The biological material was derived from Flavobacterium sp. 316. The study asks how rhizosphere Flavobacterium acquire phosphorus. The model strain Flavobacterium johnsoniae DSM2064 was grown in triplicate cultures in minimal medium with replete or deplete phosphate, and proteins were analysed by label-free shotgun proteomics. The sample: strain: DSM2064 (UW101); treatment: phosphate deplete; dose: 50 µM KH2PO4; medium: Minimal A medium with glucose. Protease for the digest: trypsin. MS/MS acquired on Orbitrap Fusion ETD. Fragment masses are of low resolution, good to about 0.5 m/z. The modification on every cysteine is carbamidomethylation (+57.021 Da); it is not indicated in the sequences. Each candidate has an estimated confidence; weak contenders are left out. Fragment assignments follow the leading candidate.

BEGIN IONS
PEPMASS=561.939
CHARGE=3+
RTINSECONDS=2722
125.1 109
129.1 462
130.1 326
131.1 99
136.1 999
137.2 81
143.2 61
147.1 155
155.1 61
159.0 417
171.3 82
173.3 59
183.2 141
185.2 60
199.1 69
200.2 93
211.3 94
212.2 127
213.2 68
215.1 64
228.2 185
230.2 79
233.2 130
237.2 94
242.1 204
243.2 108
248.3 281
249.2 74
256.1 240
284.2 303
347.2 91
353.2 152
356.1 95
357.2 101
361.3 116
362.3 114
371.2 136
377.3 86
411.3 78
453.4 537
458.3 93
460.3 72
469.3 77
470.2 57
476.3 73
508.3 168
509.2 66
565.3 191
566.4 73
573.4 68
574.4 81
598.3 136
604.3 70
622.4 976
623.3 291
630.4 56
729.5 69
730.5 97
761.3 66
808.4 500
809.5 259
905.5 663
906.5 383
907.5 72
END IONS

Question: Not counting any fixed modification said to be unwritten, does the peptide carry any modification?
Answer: No reportable modification.

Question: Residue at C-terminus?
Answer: Residue: lysine (K).

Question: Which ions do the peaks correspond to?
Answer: 147.1 = y1 +K, 248.3 = y2 +T, 411.3 = y3 +Y, 508.3 = y4 +P, 565.3 = y5 +G, 622.4 = y6 +G, 808.4 = y7 +W, 905.5 = y8 +P, 453.4 = y8^2, 228.2 = b3 +GGL, 357.2 = b4 +E, 129.1 = y1-18, 230.2 = y2-18, 604.3 = y6-18, 598.3 = b7-18, 200.2 = a3, 136.1 = Imm-Y, 159.0 = Imm-W, 509.2 = y4 13C, 566.4 = y5 13C, 623.3 = y6 13C, 809.5 = y7 13C, 906.5 = y8 13C

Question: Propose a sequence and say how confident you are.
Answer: GGLESATYPWGGPYTK, probability 99%